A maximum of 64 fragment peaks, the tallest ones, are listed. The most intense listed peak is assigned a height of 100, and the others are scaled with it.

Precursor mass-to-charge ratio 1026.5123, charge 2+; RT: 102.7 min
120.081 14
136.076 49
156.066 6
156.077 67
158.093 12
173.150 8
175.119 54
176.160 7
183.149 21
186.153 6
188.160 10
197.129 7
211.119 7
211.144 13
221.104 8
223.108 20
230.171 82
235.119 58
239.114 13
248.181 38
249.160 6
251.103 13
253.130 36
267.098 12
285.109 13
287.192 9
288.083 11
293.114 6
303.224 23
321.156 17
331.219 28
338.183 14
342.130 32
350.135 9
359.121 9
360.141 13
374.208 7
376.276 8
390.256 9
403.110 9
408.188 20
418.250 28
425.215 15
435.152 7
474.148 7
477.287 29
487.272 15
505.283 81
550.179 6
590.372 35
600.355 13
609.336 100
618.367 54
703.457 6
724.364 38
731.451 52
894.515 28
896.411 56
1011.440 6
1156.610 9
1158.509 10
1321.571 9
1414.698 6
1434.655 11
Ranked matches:
  [+229.1629]-TSSILYFDGDDAISYR, 0.99
Bond coverage: 13 of 15
Source protein: Contactin-associated protein 1 (Cntnap1, O54991)
Protein's organism: Mus musculus
Neutral mass: 2051.010 Da
Order not fixed by the main ion series: G9-D10, A12-I13
Ions assigned:
m/z 175.119: y1
m/z 338.183: y2
m/z 425.215: y3
m/z 609.336: y5
m/z 724.364: y6
m/z 896.411: y8
m/z 1011.440: y9
m/z 1158.509: y10
m/z 1321.571: y11
m/z 1434.655: y12
m/z 331.219: b1
m/z 418.250: b2
m/z 505.283: b3
m/z 618.367: b4
m/z 731.451: b5
m/z 894.515: b6
m/z 1156.610: b8
m/z 158.093: y1-17
m/z 321.156: y2-17
m/z 408.188: y3-17
m/z 487.272: b3-18
m/z 600.355: b4-18
m/z 303.224: a1
m/z 390.256: a2
m/z 477.287: a3
m/z 590.372: a4
m/z 703.457: a5
m/z 223.108: int. SY-28
m/z 251.103: int. SY
m/z 288.083: int. DGD
m/z 359.121: int. GDDA
m/z 403.110: int. DGDD
m/z 435.152: int. FDGD
m/z 120.081: F immonium
m/z 136.076: Y immonium
m/z 230.171: whole tag

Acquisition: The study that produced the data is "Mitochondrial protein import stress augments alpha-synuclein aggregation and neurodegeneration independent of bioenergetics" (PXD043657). The sample derives from Mus musculus. Conditions of this sample: material: spinal cord, Triton X-100 insoluble fraction; extract: 0.5% Triton X-100 insoluble fraction. Digestion was done with trypsin. Spectrometer: Orbitrap Fusion Lumos.